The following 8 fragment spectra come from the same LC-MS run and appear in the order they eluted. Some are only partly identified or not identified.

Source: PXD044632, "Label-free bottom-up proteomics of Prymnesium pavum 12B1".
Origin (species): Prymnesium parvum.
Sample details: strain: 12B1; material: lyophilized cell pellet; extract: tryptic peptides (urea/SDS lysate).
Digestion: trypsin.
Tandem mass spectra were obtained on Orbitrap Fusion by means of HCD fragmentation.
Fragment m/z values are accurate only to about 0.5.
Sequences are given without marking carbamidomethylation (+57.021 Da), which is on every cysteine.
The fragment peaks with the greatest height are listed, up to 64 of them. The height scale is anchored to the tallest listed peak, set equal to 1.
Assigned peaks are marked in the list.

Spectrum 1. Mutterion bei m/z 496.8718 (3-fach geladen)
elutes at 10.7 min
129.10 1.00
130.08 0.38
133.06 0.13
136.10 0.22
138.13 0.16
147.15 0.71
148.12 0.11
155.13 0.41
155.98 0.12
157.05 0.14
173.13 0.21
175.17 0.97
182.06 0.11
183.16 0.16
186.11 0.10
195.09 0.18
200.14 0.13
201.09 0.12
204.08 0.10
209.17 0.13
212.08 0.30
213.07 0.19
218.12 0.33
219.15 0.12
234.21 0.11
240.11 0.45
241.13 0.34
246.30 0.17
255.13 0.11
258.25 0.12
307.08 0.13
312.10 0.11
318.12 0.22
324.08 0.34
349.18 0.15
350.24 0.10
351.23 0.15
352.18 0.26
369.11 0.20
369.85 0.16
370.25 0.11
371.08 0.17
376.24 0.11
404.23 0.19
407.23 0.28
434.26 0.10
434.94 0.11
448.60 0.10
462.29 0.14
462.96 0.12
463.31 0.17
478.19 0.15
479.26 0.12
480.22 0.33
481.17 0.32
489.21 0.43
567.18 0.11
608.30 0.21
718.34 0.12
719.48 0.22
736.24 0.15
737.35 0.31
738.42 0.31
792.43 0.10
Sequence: none found

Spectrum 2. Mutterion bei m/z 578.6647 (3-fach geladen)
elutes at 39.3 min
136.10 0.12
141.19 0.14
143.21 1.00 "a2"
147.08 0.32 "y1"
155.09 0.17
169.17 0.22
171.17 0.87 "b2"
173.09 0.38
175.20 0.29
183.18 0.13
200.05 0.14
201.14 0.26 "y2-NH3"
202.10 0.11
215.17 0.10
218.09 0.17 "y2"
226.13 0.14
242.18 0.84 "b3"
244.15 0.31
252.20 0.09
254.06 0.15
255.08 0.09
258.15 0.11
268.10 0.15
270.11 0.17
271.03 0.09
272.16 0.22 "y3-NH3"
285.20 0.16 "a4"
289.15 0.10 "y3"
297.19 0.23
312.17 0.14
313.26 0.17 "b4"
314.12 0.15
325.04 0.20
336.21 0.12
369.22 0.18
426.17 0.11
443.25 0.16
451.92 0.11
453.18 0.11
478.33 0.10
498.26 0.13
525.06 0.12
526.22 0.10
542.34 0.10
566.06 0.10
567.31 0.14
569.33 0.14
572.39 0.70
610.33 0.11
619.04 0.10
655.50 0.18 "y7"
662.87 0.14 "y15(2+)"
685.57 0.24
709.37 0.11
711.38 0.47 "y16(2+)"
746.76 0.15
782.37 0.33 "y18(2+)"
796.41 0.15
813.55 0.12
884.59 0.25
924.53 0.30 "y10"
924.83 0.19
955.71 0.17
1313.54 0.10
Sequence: AVAAPAGGSKPTAPVAVAAK (0.90)
Mods: none

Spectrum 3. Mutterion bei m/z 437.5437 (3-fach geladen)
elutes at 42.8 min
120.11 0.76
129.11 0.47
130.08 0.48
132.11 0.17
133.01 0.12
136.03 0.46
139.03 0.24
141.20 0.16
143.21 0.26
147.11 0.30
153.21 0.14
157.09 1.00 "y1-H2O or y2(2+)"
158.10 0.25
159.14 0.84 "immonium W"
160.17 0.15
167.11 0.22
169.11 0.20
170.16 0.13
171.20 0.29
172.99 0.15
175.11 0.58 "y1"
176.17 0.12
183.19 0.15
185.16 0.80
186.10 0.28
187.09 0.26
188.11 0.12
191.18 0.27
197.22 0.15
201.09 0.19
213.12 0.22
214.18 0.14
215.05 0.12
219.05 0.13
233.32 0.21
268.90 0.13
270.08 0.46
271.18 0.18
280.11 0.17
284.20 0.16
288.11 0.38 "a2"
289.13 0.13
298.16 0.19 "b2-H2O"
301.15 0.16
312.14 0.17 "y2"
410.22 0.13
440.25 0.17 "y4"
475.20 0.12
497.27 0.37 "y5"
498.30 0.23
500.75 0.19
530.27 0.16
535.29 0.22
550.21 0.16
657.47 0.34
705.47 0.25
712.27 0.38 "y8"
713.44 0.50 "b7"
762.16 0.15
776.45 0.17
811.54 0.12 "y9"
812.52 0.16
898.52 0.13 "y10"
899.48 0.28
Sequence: EWPSVGGTGGAHR (0.99)
Mods: none

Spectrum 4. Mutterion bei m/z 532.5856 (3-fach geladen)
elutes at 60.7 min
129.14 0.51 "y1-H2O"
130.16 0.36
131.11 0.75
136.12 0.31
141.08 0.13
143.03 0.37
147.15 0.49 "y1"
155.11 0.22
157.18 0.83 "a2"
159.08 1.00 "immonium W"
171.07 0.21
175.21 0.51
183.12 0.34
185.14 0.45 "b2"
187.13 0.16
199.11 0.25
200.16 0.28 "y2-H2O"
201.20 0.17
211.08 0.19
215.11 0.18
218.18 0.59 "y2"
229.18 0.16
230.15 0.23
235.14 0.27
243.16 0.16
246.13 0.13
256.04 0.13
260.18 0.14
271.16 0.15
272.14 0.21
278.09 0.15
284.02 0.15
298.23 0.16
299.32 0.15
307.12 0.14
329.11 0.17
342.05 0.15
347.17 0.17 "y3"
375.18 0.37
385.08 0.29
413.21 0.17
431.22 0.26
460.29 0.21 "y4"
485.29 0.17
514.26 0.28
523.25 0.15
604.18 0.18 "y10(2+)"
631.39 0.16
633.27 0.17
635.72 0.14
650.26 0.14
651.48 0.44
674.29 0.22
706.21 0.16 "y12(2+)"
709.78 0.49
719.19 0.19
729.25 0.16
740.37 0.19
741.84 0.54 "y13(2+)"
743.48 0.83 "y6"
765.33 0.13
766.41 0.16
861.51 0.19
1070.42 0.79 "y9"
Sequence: LAGM[Oxidation]HPDDPWLEAK (0.99)
Mods: oxidation on M4

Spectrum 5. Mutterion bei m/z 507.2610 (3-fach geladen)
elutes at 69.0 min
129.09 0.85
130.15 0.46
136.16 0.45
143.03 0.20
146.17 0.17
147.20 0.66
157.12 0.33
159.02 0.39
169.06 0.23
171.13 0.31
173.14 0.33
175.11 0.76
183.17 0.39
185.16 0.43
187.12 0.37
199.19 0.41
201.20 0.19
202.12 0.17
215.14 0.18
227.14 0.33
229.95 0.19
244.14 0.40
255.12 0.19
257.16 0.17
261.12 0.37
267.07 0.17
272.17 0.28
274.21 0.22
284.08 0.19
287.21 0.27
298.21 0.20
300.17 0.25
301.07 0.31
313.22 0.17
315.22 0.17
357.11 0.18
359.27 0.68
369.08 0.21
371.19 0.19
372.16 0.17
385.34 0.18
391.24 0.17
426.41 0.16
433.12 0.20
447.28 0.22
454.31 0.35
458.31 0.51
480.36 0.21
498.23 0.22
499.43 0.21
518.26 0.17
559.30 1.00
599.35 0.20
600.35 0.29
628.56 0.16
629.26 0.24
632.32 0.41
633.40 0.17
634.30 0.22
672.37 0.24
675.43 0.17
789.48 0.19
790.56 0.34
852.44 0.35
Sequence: not identified

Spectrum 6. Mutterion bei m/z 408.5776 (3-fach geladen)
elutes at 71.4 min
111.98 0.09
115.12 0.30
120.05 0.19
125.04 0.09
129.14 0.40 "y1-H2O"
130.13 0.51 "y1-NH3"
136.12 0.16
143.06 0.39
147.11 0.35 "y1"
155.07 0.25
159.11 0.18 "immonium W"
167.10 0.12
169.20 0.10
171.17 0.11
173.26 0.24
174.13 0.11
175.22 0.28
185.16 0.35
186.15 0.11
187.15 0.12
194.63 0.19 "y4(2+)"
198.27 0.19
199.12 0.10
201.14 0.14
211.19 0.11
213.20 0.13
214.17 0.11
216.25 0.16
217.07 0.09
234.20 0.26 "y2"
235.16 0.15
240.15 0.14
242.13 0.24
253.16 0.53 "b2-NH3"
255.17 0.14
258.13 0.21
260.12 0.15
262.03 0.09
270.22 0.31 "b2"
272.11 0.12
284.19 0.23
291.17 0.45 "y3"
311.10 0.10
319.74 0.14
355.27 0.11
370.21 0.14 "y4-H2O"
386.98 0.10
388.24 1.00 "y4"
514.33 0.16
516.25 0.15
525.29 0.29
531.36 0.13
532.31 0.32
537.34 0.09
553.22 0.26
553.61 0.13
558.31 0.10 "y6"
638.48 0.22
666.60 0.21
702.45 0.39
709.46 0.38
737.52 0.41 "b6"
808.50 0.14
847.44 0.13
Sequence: LRPWLAVPGSK (0.98)
Mods: none

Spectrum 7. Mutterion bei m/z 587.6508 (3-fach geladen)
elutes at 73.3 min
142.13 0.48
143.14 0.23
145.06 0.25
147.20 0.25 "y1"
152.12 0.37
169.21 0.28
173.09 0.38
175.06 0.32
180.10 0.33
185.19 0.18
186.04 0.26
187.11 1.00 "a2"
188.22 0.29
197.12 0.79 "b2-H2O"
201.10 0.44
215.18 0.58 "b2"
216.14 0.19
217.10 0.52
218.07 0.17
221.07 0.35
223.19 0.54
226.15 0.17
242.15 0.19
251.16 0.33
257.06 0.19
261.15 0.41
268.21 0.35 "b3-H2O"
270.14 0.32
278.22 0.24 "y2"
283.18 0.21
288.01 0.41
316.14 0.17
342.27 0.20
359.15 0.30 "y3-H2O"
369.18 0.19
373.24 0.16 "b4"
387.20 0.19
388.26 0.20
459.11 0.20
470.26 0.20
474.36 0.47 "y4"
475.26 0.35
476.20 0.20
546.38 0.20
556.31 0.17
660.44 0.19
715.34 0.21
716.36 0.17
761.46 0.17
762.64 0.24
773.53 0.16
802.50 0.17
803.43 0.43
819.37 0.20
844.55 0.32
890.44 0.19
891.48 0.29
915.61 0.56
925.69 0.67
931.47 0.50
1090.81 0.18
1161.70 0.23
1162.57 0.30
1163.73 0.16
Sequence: LTASEVASLETGKPVMK (0.90)
Mods: none

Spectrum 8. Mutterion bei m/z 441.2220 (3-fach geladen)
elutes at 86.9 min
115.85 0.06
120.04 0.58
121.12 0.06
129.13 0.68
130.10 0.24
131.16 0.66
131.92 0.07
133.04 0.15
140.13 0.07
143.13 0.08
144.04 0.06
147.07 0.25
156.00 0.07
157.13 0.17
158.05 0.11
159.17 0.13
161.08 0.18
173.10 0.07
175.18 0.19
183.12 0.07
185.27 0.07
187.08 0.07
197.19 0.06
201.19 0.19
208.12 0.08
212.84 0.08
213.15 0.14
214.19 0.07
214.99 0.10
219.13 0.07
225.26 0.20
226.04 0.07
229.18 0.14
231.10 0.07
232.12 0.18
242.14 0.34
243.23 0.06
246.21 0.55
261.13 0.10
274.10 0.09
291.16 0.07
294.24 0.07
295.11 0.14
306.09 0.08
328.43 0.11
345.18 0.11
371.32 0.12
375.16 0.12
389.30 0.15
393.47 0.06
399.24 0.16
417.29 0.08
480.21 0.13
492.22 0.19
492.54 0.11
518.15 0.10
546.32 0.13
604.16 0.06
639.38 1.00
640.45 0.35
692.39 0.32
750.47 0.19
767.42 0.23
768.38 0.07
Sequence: none found